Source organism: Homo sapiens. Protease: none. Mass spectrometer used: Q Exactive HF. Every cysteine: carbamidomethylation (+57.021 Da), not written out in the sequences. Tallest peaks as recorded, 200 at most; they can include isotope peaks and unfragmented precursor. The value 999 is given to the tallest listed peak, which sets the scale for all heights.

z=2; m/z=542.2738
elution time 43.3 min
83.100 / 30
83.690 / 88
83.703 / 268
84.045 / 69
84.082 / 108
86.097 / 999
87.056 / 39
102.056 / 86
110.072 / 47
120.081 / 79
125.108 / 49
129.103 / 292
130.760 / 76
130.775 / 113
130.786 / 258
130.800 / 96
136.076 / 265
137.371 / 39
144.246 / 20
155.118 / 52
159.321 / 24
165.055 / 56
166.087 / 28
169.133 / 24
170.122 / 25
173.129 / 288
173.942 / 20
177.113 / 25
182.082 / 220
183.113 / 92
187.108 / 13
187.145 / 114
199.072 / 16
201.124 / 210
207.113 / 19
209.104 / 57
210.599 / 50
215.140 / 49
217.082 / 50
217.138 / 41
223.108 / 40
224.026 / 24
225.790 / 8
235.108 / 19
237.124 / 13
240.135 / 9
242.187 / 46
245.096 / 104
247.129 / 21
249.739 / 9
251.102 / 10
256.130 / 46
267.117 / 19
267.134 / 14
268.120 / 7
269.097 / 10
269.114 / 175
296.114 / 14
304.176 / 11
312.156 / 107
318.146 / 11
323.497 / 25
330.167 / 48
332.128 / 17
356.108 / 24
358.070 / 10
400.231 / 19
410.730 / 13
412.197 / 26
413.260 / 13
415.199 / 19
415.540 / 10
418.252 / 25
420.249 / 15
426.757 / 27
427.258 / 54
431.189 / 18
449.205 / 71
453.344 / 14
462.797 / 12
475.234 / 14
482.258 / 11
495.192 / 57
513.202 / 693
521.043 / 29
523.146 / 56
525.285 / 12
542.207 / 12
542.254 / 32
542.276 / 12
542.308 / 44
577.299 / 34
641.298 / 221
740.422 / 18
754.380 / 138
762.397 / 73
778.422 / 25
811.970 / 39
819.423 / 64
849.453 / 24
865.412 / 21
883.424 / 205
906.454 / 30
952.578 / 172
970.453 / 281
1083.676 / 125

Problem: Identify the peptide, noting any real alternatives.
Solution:
* LSELKPM(+15.99)SY [0.99]

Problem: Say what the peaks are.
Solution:
ion	m/z
imm E-H2O	84.05
imm K-NH3	84.08
imm L/I	86.10
imm E	102.06
imm Y	136.08
a2	173.13
y1	182.08
b2-H2O	183.11
int SE-H2O	199.07
b2	201.12
int SE	217.08
int LK	242.19
int PM(+15.99)	245.10
y2-H2O	251.10
y2	269.11
b3-H2O	312.16
b3	330.17
int PM(+15.99)S	332.13
y4-CH4SO	449.21
y4-H2O	495.19
y4	513.20
precursor²⁺	542.28
y5-CH4SO	577.30
y5	641.30
y6	754.38
y7-CH4SO	819.42
y7-H2O	865.41
y7	883.42
y8-CH4SO	906.45
y8	970.45